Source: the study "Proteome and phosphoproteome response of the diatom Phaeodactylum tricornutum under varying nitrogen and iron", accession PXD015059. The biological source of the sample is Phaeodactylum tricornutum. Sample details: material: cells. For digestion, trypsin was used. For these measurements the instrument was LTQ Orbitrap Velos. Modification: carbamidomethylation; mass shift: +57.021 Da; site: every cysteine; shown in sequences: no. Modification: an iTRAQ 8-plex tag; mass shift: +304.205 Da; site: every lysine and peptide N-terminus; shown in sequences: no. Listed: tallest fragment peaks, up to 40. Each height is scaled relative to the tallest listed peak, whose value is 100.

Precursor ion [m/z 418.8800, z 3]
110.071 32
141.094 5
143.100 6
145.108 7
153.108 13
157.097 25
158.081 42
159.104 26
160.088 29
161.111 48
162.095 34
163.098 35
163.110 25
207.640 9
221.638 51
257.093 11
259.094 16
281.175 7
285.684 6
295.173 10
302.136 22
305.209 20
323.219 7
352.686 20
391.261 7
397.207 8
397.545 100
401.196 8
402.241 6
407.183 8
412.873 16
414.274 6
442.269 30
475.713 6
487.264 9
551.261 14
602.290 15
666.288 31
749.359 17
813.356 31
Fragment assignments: {"551.261": "y4", "666.288": "y5", "813.356": "y6", "407.183": "y6²⁺", "442.269": "b1", "221.638": "b1²⁺", "295.173": "b2²⁺", "352.686": "b3²⁺", "487.264": "y4-CH4SO", "602.290": "y5-CH4SO", "749.359": "y6-CH4SO", "414.274": "a1", "397.545": "parent-CH4SO³⁺", "412.873": "parent-H2O³⁺", "110.071": "Imm-H"}
Proposed peptides:
  HFDTM(+15.99)QR, moderate
Precursor neutral mass: 1253.618 Da